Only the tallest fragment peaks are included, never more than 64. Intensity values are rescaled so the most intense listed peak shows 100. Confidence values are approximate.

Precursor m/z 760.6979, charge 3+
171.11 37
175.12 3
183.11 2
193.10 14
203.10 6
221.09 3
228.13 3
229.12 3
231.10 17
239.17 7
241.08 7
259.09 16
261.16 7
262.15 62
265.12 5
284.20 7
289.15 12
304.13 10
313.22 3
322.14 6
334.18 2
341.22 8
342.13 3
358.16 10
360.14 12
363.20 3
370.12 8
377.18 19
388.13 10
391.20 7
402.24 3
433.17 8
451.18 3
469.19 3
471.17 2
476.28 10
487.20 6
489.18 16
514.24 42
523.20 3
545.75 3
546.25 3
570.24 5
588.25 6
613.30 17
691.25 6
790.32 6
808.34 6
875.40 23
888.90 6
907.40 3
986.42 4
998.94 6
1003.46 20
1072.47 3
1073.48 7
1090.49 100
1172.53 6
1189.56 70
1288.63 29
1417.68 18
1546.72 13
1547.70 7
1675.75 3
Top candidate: GILGYTEEEVVSQDFVHDSR
Estimated probability: 99%
PTMs: none
Precursor error: +0.6 ppm
Explained intensity: 85%
Bond coverage: 17 of 19
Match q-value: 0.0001
Stretches of unproven order: G1-I2, D14-F15
Fragment matches: 175.12: y1 | 262.15: y2 | 377.18: y3 | 514.24: y4 | 613.30: y5 | 875.40: y7 | 1003.46: y8 | 1090.49: y9 | 545.75: y9++ | 1189.56: y10 | 1288.63: y11 | 1417.68: y12 | 1546.72: y13 | 1675.75: y14 | 888.90: y15++ | 998.94: y17++ | 171.11: b2 | 284.20: b3 | 341.22: b4 | 1072.47: y9-H2O | 1172.53: y10-NH3 | 313.22: a4 | 193.10: int(GY-CO) | 203.10: int(TE-CO) | 221.09: int(GY) | 229.12: int(EV) | 231.10: int(TE) | 241.08: int(EE-H2O) | 259.09: int(EE) | 265.12: int(YT) | 304.13: int(GYT-H2O) | 322.14: int(GYT) | 334.18: int(LGY) | 342.13: int(TEE-H2O) | 358.16: int(EEV) | 360.14: int(TEE) | 370.12: int(EEE-H2O) | 388.13: int(EEE) | 451.18: int(GYTE) | 487.20: int(EEEV) | 489.18: int(TEEE) | 523.20: int(YTEE) | 546.25: y9++ M+1

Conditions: The protein sample was treated with trypsin for digestion. Source instrument: Q Exactive Plus.